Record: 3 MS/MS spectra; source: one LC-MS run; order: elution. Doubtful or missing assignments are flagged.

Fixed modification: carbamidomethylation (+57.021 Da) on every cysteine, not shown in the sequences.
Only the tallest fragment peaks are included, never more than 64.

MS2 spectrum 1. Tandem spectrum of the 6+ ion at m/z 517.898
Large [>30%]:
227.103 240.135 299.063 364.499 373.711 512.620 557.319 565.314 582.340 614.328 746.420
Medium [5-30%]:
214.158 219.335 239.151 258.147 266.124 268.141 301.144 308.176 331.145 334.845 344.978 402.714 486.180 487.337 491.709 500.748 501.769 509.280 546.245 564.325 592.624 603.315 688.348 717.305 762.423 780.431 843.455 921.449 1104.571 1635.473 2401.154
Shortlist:
1. AGHVARDCDHANEQKCYSCGGFGHIQK (low)
Assignments: {"258.147": "y2-NH3", "266.124": "b3", "491.709": "b9 2+", "565.314": "y5-NH3", "582.340": "y5", "717.305": "b13 2+", "843.455": "y8"}

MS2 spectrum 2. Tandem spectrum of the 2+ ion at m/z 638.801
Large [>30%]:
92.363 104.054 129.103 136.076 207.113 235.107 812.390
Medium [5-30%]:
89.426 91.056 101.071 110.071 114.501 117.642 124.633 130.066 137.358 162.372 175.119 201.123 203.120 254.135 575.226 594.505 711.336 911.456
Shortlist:
1. AYMVTGQTYSR (fairly high)
Assignments: {"101.071": "immonium Q", "104.054": "immonium M", "136.076": "immonium Y", "175.119": "y1", "201.123": "int VT", "207.113": "a2", "235.107": "b2", "711.336": "y6", "812.390": "y7", "911.456": "y8"}

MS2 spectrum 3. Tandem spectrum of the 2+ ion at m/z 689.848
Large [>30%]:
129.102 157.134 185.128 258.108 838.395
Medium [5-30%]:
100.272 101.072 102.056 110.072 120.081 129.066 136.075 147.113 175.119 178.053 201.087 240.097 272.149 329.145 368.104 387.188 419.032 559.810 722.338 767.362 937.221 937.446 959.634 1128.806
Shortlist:
1. IAEQVASFQEEK (fairly high)
Assignments: {"101.072": "immonium Q", "102.056": "immonium E", "120.081": "immonium F", "129.102": "y1-H2O", "147.113": "y1", "157.134": "a2", "185.128": "b2", "201.087": "int AE", "240.097": "int EQ-H2O", "258.108": "int EQ", "329.145": "int AEQ", "387.188": "y3-H2O", "767.362": "y6", "838.395": "y7"}

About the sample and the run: Species of origin: Salmo salar. The study tested how diets with graded levels of black soldier fly larvae meal or paste, replacing part of the protein of a fishmeal and plant protein control diet, affect gut health, immune response and the skin mucus proteome of pre-smolt Atlantic salmon. Seven diets (two controls, three larvae meal levels, two larvae paste levels) were fed to triplicate tanks for seven weeks, and skin mucus from three fish per diet was analysed by label-free proteomics. Conditions of this sample: material: skin mucus; time: 7 weeks of feeding. Protease: trypsin. How were the spectra acquired? On Q Exactive, using HCD.